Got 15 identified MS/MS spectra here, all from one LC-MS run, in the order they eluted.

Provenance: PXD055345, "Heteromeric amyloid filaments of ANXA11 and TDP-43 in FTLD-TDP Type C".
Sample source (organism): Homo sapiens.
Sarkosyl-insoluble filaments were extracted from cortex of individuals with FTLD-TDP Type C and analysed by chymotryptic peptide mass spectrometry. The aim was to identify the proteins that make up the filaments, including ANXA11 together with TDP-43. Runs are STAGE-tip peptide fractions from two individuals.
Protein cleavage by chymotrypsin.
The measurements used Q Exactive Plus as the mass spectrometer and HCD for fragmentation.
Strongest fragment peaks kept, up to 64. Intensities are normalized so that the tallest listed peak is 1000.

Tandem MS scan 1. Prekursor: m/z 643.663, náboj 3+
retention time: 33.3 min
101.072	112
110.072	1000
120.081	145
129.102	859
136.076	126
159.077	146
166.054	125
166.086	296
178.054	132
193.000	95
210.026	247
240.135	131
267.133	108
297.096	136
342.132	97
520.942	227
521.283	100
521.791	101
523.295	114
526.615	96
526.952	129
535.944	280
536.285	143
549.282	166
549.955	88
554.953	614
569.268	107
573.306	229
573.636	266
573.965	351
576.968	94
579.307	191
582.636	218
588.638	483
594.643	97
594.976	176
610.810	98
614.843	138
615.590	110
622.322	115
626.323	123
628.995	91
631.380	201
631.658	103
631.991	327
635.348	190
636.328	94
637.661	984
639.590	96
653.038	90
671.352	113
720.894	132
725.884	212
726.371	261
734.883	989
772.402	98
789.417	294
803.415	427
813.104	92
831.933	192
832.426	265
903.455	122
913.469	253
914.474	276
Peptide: QKERETPPRFAQHGTF (confidence 90%)
Peaks accounted for:
a1 101.072
immonium H 110.072
immonium F 120.081
y1 166.086
b2-NH3 240.135
y2 267.133
y10++ 579.307
b10-H2O++ 626.323
b10++ 635.348
prec-H2O+++ 637.661
b5 671.352
b12-H2O++ 725.884
b12-NH3++ 726.371
b12++ 734.883
b6 772.402
b13++ 803.415
b14++ 831.933

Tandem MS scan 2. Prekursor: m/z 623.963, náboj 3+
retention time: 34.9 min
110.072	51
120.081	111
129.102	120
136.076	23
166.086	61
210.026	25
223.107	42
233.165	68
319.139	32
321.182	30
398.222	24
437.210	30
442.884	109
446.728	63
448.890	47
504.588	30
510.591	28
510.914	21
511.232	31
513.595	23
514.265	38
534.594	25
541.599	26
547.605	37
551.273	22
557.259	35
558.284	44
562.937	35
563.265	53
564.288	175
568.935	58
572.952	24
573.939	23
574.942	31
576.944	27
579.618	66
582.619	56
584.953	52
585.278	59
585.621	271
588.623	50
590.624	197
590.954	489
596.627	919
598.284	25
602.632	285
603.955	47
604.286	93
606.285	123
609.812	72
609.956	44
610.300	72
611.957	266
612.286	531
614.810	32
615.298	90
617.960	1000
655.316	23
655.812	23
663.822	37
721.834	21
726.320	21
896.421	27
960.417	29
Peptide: DRRGRPGDRYDGM(ox)VGF (confidence 90%)
Peaks accounted for:
immonium F 120.081
immonium Y 136.076
y1 166.086
y2 223.107
b5++ 321.182
b7++ 398.222
b8-H2O++ 446.728
y15+++ 585.621
prec-CH4SO+++ 602.632
prec-H2O+++ 617.960
b11-H2O++ 663.822
y13++ 721.834
y8-CH4SO 896.421
y8 960.417

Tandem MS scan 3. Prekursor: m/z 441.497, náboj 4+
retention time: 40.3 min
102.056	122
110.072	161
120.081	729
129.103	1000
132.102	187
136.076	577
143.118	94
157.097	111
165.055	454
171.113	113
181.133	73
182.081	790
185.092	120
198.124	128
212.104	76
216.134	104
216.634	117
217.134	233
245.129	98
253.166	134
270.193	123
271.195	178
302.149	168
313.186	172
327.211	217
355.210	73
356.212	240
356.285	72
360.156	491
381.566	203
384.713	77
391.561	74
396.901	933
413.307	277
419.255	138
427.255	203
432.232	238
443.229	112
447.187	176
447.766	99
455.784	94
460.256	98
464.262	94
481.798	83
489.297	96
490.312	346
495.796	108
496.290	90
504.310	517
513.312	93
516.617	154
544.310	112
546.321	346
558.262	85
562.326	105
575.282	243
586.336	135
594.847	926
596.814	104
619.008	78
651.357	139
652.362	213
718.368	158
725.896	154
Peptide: KSPFDPNNKRVKGIY (confidence 99%)
Peaks accounted for:
immonium F 120.081
immonium Y 136.076
internal GI-CO 143.118
b3++ 157.097
internal GI 171.113
y1 182.081
internal SP 185.092
b2-H2O 198.124
internal PN 212.104
b2 216.134
internal PF-CO 217.134
internal PF 245.129
b3 313.186
internal PFD 360.156
y10+++ 396.901
b4-NH3 443.229
internal SPFD 447.187
b4 460.256
y8++ 489.297
y13+++ 516.617
y9++ 546.321
b5-NH3 558.262
y5-NH3 562.326
b5 575.282
y10-NH3++ 586.336
y10++ 594.847
y11++ 652.362
y12++ 725.896

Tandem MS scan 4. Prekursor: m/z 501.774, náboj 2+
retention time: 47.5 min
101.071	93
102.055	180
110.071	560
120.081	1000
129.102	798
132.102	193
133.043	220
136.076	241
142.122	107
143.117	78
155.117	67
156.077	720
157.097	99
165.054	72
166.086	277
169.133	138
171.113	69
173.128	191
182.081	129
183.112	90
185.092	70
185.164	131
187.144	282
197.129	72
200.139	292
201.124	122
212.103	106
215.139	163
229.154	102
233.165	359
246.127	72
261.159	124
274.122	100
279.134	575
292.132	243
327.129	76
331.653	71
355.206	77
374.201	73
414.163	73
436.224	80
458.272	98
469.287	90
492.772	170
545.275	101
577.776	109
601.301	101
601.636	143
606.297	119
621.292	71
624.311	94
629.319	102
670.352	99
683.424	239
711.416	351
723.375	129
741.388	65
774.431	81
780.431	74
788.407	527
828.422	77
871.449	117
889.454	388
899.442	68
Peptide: LTSRPGVC(cam)L (confidence 99%)
Peaks accounted for:
y1 132.102
immonium C(cam) 133.043
a2 187.144
b2-H2O 197.129
b2 215.139
y2-H2O 274.122
y2 292.132
b8++ 436.224
b4 458.272
prec-H2O++ 492.772
y5 545.275
a7 683.424
b7 711.416
y7 788.407
b8 871.449
y8 889.454

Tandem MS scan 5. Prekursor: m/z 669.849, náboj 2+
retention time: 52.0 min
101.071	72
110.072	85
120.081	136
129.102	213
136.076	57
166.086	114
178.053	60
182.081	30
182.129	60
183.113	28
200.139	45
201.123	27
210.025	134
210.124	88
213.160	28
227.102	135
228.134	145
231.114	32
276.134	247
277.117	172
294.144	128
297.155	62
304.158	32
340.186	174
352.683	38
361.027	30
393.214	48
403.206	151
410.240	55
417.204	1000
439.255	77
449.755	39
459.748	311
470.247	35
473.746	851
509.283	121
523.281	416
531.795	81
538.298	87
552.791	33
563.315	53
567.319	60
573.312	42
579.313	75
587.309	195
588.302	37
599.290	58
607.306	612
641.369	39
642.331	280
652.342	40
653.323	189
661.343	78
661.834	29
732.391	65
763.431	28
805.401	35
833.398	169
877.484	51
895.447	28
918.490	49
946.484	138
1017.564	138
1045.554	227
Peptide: AARNGHPEIVQF (confidence 99%)
Peaks accounted for:
immonium Q 101.071
immonium H 110.072
immonium F 120.081
y1 166.086
internal VQ-CO 200.139
internal IV 213.160
internal PE 227.102
internal VQ 228.134
y2-H2O 276.134
y2-NH3 277.117
y2 294.144
b6++ 304.158
internal PEI 340.186
b7++ 352.683
y3 393.214
b8++ 417.204
internal PEIV 439.255
b5 470.247
b9++ 473.746
b10++ 523.281
a6 579.313
b11++ 587.309
b6 607.306
y6 732.391
a8 805.401
b8 833.398
a9 918.490
b9 946.484
a10 1017.564
b10 1045.554

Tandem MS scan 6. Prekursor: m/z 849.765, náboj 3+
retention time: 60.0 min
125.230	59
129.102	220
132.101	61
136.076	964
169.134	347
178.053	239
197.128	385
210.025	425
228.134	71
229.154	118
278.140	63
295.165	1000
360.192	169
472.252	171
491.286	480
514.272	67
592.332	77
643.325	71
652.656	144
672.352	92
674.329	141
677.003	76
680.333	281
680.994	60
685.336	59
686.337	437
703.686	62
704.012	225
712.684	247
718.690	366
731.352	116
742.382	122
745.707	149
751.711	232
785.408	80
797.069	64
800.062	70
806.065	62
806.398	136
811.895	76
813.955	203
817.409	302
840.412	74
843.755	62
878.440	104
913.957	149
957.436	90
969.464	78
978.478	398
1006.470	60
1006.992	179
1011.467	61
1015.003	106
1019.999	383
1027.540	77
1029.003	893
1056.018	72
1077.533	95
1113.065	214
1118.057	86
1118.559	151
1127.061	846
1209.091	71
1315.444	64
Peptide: VRTDMAGPKATKSPEEGAETPVYL (confidence 99%)
Peaks accounted for:
y1 132.101
immonium Y 136.076
internal PV-CO 169.134
internal PV 197.128
y2 295.165
internal PVY 360.192
b4 472.252
y4 491.286
b10++ 514.272
y5 592.332
b13++ 672.352
b6 674.329
b7 731.352
b15++ 785.408
prec-H2O+++ 843.755
b17++ 878.440
b18++ 913.957
b19-H2O++ 969.464
y9 978.478
b20-H2O++ 1019.999
b10 1027.540
b20++ 1029.003
b21++ 1077.533
b22-H2O++ 1118.057
b22-NH3++ 1118.559
b22++ 1127.061

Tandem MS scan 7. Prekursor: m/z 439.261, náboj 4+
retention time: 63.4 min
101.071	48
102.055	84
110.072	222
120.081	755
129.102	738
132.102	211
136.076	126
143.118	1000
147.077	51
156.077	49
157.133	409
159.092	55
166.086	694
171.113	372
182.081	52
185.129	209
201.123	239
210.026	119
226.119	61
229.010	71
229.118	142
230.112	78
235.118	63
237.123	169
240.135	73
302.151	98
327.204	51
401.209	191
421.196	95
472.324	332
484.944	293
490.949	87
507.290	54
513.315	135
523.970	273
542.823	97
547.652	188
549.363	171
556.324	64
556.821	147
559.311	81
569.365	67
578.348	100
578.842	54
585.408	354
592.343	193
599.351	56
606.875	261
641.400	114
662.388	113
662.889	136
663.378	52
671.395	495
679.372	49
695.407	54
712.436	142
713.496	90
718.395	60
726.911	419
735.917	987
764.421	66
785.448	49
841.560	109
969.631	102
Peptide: LAVEEDKQQKIARLL (confidence 99%)
Peaks accounted for:
immonium Q 101.071
immonium E 102.055
y1 132.102
a2 157.133
b2 185.129
y4 472.324
y12+++ 490.949
internal KQQK 513.315
y13+++ 523.970
y14+++ 547.652
y9++ 549.363
y5 585.408
y10++ 606.875
y11-H2O++ 662.388
y11-NH3++ 662.889
y11++ 671.395
y6 713.496
y12-H2O++ 726.911
y12++ 735.917
y13++ 785.448
y7 841.560

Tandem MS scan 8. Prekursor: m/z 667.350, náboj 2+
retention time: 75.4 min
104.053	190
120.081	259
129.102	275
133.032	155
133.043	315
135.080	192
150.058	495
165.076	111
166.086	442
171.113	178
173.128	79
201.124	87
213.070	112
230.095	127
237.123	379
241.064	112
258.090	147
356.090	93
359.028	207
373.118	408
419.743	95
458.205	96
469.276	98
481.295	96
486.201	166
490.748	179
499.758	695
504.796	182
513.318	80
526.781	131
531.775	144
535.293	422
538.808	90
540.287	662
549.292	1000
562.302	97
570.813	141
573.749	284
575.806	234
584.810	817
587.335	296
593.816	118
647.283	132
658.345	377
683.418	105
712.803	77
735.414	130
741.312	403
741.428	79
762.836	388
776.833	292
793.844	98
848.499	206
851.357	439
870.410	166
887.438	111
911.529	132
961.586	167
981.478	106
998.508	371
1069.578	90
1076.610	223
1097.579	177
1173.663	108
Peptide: C(cam)PDLLRDKVAF (confidence 99%)
Peaks accounted for:
immonium F 120.081
a1 133.043
y1 166.086
internal VA 171.113
a2 230.095
y2 237.123
b2 258.090
b3 373.118
a4 458.205
y8++ 481.295
b4 486.201
b8-H2O++ 490.748
b8++ 499.758
y9++ 538.808
b9-H2O++ 540.287
b9++ 549.292
b10-H2O++ 575.806
b10++ 584.810
y10++ 587.335
prec-H2O++ 658.345
y6 735.414
y7 848.499
b7 870.410
y8 961.586
b8-NH3 981.478
b8 998.508
a9 1069.578
y9 1076.610
b9 1097.579
y10 1173.663

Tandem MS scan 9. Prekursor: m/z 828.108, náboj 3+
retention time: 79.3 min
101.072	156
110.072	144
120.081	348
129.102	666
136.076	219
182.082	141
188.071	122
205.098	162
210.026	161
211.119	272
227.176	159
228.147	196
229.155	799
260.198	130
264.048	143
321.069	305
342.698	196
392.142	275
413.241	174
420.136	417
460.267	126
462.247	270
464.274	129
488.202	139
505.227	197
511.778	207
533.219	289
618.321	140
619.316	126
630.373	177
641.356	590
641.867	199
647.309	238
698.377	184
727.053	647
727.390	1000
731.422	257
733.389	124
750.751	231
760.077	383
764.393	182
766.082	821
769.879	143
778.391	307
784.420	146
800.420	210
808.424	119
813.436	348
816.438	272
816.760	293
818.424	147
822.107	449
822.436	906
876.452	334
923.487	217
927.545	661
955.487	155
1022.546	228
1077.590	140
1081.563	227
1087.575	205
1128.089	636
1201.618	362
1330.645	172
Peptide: ARAASARGAQVIENC(cam)PVTGIRVW (confidence 99%)
Peaks accounted for:
immonium Q 101.072
y1 205.098
b2-NH3 211.119
b2 228.147
b7++ 342.698
y3 460.267
b10-NH3++ 462.247
y8++ 464.274
b11-NH3++ 511.778
y5 630.373
b13++ 641.356
b14++ 698.377
y6 731.422
b15-NH3++ 769.879
b15++ 778.391
prec-H2O+++ 822.107
prec-NH3+++ 822.436
b17++ 876.452
b10-NH3 923.487
y8 927.545
b19++ 955.487
b11-NH3 1022.546
b21-NH3++ 1081.563
y9 1087.575
y21++ 1128.089
y10 1201.618

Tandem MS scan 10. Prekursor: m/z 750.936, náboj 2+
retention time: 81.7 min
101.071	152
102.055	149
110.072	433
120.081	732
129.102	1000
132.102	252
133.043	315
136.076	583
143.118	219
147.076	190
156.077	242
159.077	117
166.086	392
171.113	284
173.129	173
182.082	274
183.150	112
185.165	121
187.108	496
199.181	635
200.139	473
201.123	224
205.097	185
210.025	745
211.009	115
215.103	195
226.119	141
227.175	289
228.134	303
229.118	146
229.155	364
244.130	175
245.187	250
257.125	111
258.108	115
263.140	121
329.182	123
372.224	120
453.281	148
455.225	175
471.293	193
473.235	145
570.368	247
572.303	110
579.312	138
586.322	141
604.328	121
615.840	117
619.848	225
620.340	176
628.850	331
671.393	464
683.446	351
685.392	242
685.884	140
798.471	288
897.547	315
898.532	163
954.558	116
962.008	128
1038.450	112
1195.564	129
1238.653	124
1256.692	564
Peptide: KDKVVLDVGSGTGIL (confidence 99%)
Peaks accounted for:
y1 132.102
b2-H2O 226.119
y2-H2O 227.175
b2 244.130
y2 245.187
internal GTGI 329.182
b3 372.224
b4-H2O 453.281
b4 471.293
b5 570.368
y7-H2O 586.322
y7 604.328
b13-H2O++ 619.848
b13-NH3++ 620.340
b13++ 628.850
b6 683.446
b14++ 685.392
b7 798.471
b8 897.547
b9 954.558
b13-H2O 1238.653
b13 1256.692

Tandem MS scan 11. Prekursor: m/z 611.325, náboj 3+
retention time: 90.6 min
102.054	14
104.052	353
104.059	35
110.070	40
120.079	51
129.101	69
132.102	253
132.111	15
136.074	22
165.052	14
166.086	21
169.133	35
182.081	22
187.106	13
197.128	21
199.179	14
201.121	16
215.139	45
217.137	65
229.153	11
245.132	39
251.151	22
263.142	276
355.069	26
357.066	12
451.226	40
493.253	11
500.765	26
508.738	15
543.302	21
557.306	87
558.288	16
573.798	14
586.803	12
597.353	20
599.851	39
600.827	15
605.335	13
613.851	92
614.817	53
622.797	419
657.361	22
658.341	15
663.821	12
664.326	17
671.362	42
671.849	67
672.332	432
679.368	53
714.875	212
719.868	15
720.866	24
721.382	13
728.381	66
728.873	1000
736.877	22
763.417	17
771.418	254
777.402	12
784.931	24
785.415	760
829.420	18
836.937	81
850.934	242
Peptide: IDDVRTERGSDVIIML (confidence 90%)
Peaks accounted for:
immonium E 102.054
immonium M 104.052
y1 132.102
a2 201.121
y2-H2O 245.132
y2 263.142
b8++ 493.253
internal RTER 543.302
y10-NH3++ 558.288
b11++ 622.797
b12-NH3++ 663.821
b12-NH3++ isotope 664.326
b12++ 672.332
b13-H2O++ 719.868
b13++ 728.873
b14++ 785.415
b15++ 850.934

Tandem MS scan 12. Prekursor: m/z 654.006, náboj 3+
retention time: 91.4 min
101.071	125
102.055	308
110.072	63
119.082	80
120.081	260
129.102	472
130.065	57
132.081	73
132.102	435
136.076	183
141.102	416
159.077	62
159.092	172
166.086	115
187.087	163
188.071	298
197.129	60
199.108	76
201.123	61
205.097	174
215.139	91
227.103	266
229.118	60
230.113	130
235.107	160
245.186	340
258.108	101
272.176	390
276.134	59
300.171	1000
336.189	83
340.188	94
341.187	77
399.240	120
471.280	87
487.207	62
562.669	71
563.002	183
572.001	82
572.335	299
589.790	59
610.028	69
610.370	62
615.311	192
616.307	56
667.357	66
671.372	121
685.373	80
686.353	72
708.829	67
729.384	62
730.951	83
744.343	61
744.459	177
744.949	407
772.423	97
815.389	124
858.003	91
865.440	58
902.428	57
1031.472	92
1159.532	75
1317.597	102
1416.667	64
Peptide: LWVGTGASEAEKTGAQELL (confidence 90%)
Peaks accounted for:
immonium Q 101.071
immonium E 102.055
y1 132.102
immonium W 159.092
internal TGA 230.113
y2 245.186
a2 272.176
b2 300.171
b3 399.240
b12++ 615.311
y18+++ 616.307
b7-H2O 667.357
b7 685.373

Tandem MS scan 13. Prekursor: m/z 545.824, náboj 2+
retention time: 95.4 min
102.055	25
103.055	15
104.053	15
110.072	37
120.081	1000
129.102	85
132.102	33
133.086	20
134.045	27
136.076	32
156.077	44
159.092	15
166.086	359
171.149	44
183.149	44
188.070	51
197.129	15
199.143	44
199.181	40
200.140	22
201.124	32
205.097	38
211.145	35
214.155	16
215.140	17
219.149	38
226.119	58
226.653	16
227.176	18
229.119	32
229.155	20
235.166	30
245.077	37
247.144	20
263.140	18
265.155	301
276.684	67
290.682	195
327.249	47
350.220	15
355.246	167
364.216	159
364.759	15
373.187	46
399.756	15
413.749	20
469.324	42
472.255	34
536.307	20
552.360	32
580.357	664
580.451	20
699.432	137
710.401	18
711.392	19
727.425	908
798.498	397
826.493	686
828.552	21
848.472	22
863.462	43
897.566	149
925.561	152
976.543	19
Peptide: RVVPQFVVF (confidence 99%)
Peaks accounted for:
immonium F 120.081
y1 166.086
internal VV-CO 171.149
internal VP 197.129
internal VV 199.143
internal PQ 226.119
b4++ 226.653
y2-H2O 247.144
y2 265.155
b5++ 290.682
a3 327.249
b3 355.246
internal PQF 373.187
b7++ 413.749
internal VPQF 472.255
a5 552.360
b5 580.357
a6 699.432
b6-NH3 710.401
b6 727.425
a7 798.498
b7 826.493
a8 897.566
b8 925.561

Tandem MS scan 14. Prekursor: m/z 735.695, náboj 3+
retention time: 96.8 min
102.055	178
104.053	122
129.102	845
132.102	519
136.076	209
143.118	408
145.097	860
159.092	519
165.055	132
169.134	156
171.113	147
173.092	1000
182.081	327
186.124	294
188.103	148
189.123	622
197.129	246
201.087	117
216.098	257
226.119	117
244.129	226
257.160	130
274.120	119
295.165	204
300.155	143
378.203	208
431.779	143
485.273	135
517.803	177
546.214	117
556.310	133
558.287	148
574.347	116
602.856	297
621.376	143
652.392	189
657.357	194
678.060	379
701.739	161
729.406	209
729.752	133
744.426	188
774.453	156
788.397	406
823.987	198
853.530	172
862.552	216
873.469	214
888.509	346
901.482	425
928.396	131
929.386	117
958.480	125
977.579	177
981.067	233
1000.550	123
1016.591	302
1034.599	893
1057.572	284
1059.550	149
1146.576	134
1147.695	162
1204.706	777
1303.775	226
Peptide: NTDNTLGTEISWENKLAEGL (confidence 90%)
Peaks accounted for:
immonium E 102.055
y1 132.102
immonium W 159.092
y2-H2O 171.113
a2 188.103
y2 189.123
b2 216.098
y3-H2O 300.155
b5 546.214
y7 744.426
y8 873.469
b9-H2O 928.396
b9-NH3 929.386
y9 1059.550
y10 1146.576
Further peaks fit a co-eluting peptide: TAAGKEVMLVGIGDKIRGILY [z=3] - b2 173.092, y1 182.081, b3 244.129, y2 295.165, b6 558.287, y5 621.376, b7 657.357, b8 788.397, y7 862.552, b9 901.482, y8 977.579, b10 1000.550, y9 1034.599, b11 1057.572, y11 1204.706, y12 1303.775

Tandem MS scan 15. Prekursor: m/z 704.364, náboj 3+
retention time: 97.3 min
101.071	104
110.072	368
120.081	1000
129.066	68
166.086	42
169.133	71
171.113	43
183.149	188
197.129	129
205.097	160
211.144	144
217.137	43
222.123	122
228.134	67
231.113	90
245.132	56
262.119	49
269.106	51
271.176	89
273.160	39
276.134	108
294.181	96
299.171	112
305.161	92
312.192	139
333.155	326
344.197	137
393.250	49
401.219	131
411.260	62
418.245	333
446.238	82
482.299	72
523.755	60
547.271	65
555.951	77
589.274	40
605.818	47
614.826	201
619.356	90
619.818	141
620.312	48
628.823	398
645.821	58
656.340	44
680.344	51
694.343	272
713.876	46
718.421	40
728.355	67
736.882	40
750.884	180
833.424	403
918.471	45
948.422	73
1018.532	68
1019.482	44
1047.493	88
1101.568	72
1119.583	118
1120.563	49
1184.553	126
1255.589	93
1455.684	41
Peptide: GAFGLPITVAHVDGQTHMLF (confidence 99%)
Peaks accounted for:
a2 101.071
immonium H 110.072
immonium F 120.081
b2 129.066
y1 166.086
internal GL 171.113
internal LP-CO 183.149
internal FG 205.097
internal LP 211.144
internal ML-CO 217.137
internal ML 245.132
internal HM 269.106
b3 276.134
internal PIT-H2O 294.181
a4 305.161
internal PIT 312.192
b4 333.155
internal PITV 411.260
a5 418.245
b5 446.238
internal PITVA 482.299
y4 547.271
internal PITVAH 619.356
y13++ 728.355
y15++ 833.424
y17++ 918.471
y8 948.422
y19-H2O++ 1018.532
y9 1047.493
y10 1184.553
y11 1255.589